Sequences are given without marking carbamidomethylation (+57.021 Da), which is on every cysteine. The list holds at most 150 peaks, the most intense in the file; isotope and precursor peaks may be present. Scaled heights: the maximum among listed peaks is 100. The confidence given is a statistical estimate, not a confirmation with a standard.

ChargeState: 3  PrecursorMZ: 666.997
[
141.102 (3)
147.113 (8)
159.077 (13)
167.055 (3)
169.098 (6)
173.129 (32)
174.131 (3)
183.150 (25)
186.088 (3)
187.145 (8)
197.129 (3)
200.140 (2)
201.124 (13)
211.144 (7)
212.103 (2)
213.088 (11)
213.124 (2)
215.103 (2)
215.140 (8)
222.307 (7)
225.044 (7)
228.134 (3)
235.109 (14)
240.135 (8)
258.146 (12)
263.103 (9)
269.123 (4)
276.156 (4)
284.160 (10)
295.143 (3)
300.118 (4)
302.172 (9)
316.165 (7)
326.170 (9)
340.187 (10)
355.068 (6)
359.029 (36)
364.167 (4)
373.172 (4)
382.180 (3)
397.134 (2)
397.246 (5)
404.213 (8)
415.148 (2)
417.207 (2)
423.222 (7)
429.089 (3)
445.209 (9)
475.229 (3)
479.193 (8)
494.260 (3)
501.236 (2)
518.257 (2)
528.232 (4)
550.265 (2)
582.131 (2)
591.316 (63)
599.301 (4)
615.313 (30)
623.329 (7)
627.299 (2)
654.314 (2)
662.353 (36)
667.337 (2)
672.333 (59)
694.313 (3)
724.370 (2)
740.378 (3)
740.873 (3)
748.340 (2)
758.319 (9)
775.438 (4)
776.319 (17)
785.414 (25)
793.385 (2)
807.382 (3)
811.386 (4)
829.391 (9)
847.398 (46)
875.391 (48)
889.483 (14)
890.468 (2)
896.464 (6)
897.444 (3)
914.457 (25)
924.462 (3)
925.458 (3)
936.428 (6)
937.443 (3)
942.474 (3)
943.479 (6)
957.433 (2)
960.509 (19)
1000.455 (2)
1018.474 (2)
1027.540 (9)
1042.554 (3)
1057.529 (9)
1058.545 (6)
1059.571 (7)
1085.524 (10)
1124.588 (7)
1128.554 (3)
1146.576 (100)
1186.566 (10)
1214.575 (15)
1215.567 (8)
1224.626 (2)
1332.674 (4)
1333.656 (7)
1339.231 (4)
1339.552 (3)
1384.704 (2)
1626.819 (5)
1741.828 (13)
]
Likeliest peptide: no confident match
Measured neutral mass: 1997.969 Da

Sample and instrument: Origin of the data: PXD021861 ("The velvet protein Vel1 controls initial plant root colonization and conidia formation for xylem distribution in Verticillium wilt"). This one is from Verticillium dahliae JR2. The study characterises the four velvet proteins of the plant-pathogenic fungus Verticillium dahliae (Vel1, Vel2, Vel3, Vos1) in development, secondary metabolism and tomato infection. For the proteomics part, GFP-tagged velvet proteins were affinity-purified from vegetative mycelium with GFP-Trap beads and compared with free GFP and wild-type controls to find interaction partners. Sample details: strain: JR2; material: mycelium; medium: potato dextrose medium; time: 72 h growth; extract: GFP-Trap affinity pull-down. Proteins were proteolysed with trypsin. MS instrument: Q Exactive HF. Multiply charged fragments may be listed at their singly charged m/z, since the data were charge-deconvoluted.